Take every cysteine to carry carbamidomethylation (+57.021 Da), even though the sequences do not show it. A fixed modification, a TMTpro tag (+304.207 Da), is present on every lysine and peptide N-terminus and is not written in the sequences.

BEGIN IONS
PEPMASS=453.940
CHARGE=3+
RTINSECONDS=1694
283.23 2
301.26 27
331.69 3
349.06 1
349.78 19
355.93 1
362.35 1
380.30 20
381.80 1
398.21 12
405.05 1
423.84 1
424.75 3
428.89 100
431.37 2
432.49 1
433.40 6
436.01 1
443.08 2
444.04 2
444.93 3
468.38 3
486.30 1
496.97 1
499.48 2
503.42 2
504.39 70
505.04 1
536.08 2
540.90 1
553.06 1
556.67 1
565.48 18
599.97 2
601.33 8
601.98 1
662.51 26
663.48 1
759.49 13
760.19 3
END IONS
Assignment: GAAPPPPPVPR
Match confidence: 0.99
Lower-ranked matches: n/a
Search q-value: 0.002 | From protein: KH domain-containing, RNA-binding, signal transduction-associated protein 1 (KHDRBS1, Q07666) | Residues: 292-302 | Organism: Homo sapiens | Observed mass: 1358.798 Da | Order taken from the database: G1-A2, P8-R11
Peak annotations:
| m/z | ion |
|---|---|
| 301.26 | b4 2+ |
| 331.69 | y6 2+ |
| 349.78 | b5 2+ |
| 380.30 | y7 2+ |
| 398.21 | b6 2+ |
| 428.89 | y8 2+ |
| 433.40 | b2 |
| 468.38 | y4 |
| 504.39 | b3 |
| 536.08 | b9-H2O 2+ |
| 565.48 | y5 |
| 601.33 | b4 |
| 662.51 | y6 |
| 663.48 | y6 isotope |
| 759.49 | y7 |

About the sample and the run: Sampled organism(s): Homo sapiens. Recorded for this sample: strain: HEK293T; material: cell lysate, soluble fraction after heating; treatment: thermal gradient 42-62 °C (PISA). Digestion enzyme: trypsin. Instrument used: Orbitrap Eclipse. Fragmentation used: CID. Expect fragment mass errors of up to 0.5 m/z.